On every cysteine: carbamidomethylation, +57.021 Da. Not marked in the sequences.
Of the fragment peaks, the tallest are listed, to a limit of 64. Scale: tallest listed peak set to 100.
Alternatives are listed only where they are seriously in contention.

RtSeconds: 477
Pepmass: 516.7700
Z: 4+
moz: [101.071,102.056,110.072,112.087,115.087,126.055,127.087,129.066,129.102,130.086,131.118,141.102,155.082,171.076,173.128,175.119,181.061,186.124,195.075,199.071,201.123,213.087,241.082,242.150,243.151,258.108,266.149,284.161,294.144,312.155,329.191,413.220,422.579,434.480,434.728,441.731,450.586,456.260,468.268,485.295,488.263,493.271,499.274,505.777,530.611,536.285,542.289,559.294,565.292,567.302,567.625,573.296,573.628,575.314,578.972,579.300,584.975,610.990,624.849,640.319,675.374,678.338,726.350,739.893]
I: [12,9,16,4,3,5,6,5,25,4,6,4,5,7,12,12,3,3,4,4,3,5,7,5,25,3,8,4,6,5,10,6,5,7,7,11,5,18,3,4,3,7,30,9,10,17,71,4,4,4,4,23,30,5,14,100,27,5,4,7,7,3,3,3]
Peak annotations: 175.119 [y1], 329.191 [y3], 485.295 [y4], 243.151 [y4^2], 413.220 [y8^2], 441.731 [y9^2], 505.777 [y10^2], 422.579 [y12^3], 456.260 [y13^3], 499.274 [y14^3], 542.289 [y15^3], 584.975 [y16^3], 199.071 [b2], 312.155 [b3], 579.300 [b16^3], 468.268 [y4-NH3], 640.319 [y6-NH3], 575.314 [y11-NH3^2], 624.849 [y12-NH3^2], 675.374 [y13-NH3^2], 739.893 [y14-NH3^2], 181.061 [b2-H2O], 294.144 [b3-H2O], 171.076 [a2], 284.161 [a3], 127.087 [int. GP-CO], 129.066 [int. AG], 155.082 [int. GP], 173.128 [int. SL-CO], 186.124 [int. KG], 201.123 [int. SL], 242.150 [int. LQ], 258.108 [int. QE], 101.071 [Imm-Q], 102.056 [Imm-E], 112.087 [Imm-R-NH3]
Shortlist:
1. (pyro)-QSLQEETVRKGPAGDRGPR	99%
Modifications: cyclisation to pyroglutamate on the N-terminus | Elemental formula: C85H142N30O30 | Monoisotopic mass: 2063.0508 Da | Matched intensity: 66% | From protein: Collagen alpha-2(I) chain (COL1A2, P08123) | Residues the ladder does not order: Q1-S2, V8-R9, P12-D15, G17-P18

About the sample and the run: The material is from Homo sapiens. Ion dissociation was performed by HCD.